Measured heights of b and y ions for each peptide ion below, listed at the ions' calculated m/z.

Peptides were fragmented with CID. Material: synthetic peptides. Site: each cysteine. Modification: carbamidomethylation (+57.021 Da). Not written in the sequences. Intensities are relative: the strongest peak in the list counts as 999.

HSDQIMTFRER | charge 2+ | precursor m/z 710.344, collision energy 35
225.098 40 b(2)
304.162 50 y(2)
340.125 110 b(3)
420.213 20 y(6)^2
460.263 20 y(3)
468.184 60 b(4)
476.755 10 y(7)^2
540.785 999 y(8)^2
558.766 10 b(9)^2
581.268 80 b(5)
598.298 210 y(9)^2
607.331 40 y(4)
623.288 80 b(10)^2
641.814 190 y(10)^2
813.356 20 b(7)
839.419 100 y(6)
952.503 40 y(7)
960.424 20 b(8)
1080.562 200 y(8)
1116.526 50 b(9)
1195.589 30 y(9)
1245.568 340 b(10)
1282.621 20 y(10)

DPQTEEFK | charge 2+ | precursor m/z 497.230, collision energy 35
147.113 60 y(1)
213.087 170 b(2)
276.637 60 y(4)^2
294.181 679 y(2)
327.161 10 y(5)^2
341.146 120 b(3)
391.190 350 y(6)^2
423.224 200 y(3)
439.716 999 y(7)^2
442.193 220 b(4)
552.266 390 y(4)
571.236 70 b(5)
653.314 909 y(5)
700.278 450 b(6)
781.373 420 y(6)
847.347 140 b(7)

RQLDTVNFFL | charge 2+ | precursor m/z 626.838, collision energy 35
279.170 280 y(2)
285.167 10 b(2)
398.251 30 b(3)
414.222 20 b(7)^2
426.239 50 y(3)
487.756 509 b(8)^2
513.278 50 b(4)
540.282 120 y(4)
561.291 999 b(9)^2
614.326 30 b(5)
713.394 210 b(6)
740.398 20 y(6)
827.437 170 b(7)
855.425 20 y(7)
974.505 679 b(8)
1121.574 30 b(9)

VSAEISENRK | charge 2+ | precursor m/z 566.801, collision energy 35
187.108 79 b(2)
258.145 79 b(3)
317.169 53 y(5)^2
373.711 105 y(6)^2
387.187 105 b(4)
417.257 184 y(3)
438.233 105 y(7)^2
473.751 999 y(8)^2
493.749 315 b(9)^2
500.271 53 b(5)
517.267 500 y(9)^2
546.299 105 y(4)
633.331 657 y(5)
746.416 315 y(6)
875.458 105 y(7)
946.495 315 y(8)
986.490 79 b(9)

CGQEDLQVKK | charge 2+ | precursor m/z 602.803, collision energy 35
218.059 278 b(2)
275.208 500 y(2)
346.118 444 b(3)
374.276 333 y(3)
475.161 444 b(4)
494.277 555 y(8)^2
502.335 500 y(4)
522.788 389 y(9)^2
529.750 777 b(9)^2
590.188 777 b(5)
615.419 833 y(5)
703.272 333 b(6)
730.446 833 y(6)
831.330 389 b(7)
859.488 777 y(7)
930.399 999 b(8)
987.547 278 y(8)
1058.494 333 b(9)

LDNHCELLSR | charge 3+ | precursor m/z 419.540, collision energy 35
175.119 60 y(1)
188.121 30 y(3)^2
229.118 150 b(2)
240.614 10 b(4)^2
244.663 20 y(4)^2
262.151 270 y(2)
320.629 30 b(5)^2
375.235 709 y(3)
385.150 200 b(6)^2
389.200 140 y(6)^2
441.692 250 b(7)^2
457.729 70 y(7)^2
480.220 60 b(4)
488.319 250 y(4)
498.234 120 b(8)^2
514.751 999 y(8)^2
541.750 10 b(9)^2
572.264 759 y(9)^2
617.362 30 y(5)
640.251 10 b(5)
769.293 160 b(6)
777.392 20 y(6)
882.377 60 b(7)

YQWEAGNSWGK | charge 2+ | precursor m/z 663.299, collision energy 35
204.134 20 y(2)
292.129 300 b(2)
390.214 40 y(3)
477.246 50 y(4)
478.208 90 b(3)
517.738 50 y(9)^2
581.767 30 y(10)^2
591.289 40 y(5)
607.251 100 b(4)
648.310 210 y(6)
678.288 50 b(5)
719.347 210 y(7)
735.310 20 b(6)
848.390 250 y(8)
849.353 70 b(7)
936.385 20 b(8)
1034.469 999 y(9)
1122.464 30 b(9)
1162.528 10 y(10)